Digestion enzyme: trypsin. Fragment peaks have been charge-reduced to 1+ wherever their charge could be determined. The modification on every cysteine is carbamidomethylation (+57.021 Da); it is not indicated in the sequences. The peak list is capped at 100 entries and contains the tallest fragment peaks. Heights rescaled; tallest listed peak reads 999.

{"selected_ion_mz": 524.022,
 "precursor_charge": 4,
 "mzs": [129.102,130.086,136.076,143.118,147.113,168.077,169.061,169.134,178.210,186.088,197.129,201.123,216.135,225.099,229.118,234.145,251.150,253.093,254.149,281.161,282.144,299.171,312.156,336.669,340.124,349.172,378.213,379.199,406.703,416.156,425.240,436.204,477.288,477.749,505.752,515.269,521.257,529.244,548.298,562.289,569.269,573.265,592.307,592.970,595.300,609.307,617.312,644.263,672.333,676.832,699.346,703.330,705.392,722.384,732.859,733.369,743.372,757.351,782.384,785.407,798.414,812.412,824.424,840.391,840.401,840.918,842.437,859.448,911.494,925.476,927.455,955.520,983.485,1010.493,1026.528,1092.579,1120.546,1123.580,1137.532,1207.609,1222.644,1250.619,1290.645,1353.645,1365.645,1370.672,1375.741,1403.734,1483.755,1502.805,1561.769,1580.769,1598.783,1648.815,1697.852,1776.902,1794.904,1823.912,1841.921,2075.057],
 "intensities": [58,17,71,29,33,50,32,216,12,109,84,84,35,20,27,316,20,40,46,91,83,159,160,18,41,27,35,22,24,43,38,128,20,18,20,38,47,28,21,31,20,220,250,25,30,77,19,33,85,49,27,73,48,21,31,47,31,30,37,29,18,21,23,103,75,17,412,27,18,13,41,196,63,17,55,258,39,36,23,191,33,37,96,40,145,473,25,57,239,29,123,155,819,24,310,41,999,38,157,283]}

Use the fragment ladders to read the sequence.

At charge 4+, a precursor m/z of 524.022 gives a neutral mass of 2092.059 Da.

Stepping through the y ions from the C-terminus, beginning from water plus a proton (19.018):
y1 147.113: +128.095 = K
y2 234.145: +87.032 = S
y3 349.172: +115.027 = D
y4 436.204: +87.032 = S
y5 573.265: +137.061 = H
y6 672.333: +99.068 = V
y8 842.437: +170.104 = perhaps A + V, or G + L/I (order unknown)
y9 955.520: +113.083 = L/I
y10 1092.579: +137.059 = H
y11 1207.609: +115.030 = D
y12 1370.672: +163.063 = Y
y13 1483.755: +113.083 = L/I
y14 1598.783: +115.028 = D
y15 1697.852: +99.069 = V
y16 1794.904: +97.052 = P
From the final y ion to the whole peptide (MH+): 298.16 = a stretch of undetermined residues

From a start of one proton (1.007), the b ions read from the N-terminal end:
b2 186.088: +185.081 = perhaps A + N, or G + Q (order unknown)
b3 299.171: +113.083 = L/I

That gives {185.081}LPVDLYDHL{170.104}VHSDSK; these steps do not settle the rest. Leu and Ile weigh the same, so both are written L.

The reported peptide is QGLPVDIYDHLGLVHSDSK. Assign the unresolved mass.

- QG: calculated 185.080, observed 185.081
- GL: calculated 170.106, observed 170.104
The peptide's calculated mass is 2092.059 Da.

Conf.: 0.99
Fragment assignments: 147.113: y1; 234.145: y2; 349.172: y3; 436.204: y4; 573.265: y5; 672.333: y6; 336.669: y6^2; 842.437: y8; 955.520: y9; 1092.579: y10; 1207.609: y11; 1370.672: y12; 1483.755: y13; 1598.783: y14; 1697.852: y15; 1794.904: y16; 186.088: b2; 299.171: b3; 129.102: y1-H2O; 130.086: y1-NH3; 216.135: y2-H2O; 824.424: y8-H2O; 595.300: y11-H2O^2; 1353.645: y12-NH3; 676.832: y12-H2O^2; 733.369: y13-H2O^2; 1580.769: y14-H2O; 840.918: y15-NH3^2; 1776.902: y16-H2O; 168.077: b2-H2O; 169.061: b2-NH3; 281.161: b3-H2O; 282.144: b3-NH3; 378.213: b4-H2O; 379.199: b4-NH3; 477.288: b5-H2O; 592.307: b6-H2O; 705.392: b7-H2O; 983.485: b9-H2O; 1120.546: b10-H2O; 617.312: b11-H2O^2; 1290.645: b12-H2O; 1403.734: b13-H2O; 1502.805: b14-H2O; 1841.921: b17-H2O; 169.134: internal PV-CO; 197.129: internal PV; 201.123: internal DI-CO; 225.099: internal HS; 229.118: internal DI; 251.150: internal HL; 253.093: internal DH; 312.156: internal PVD; 340.124: internal HSD; 416.156: internal YDH; 425.240: internal LPVD; 529.244: internal IYDH; 703.330: internal PVDIYD; 136.076: imm Y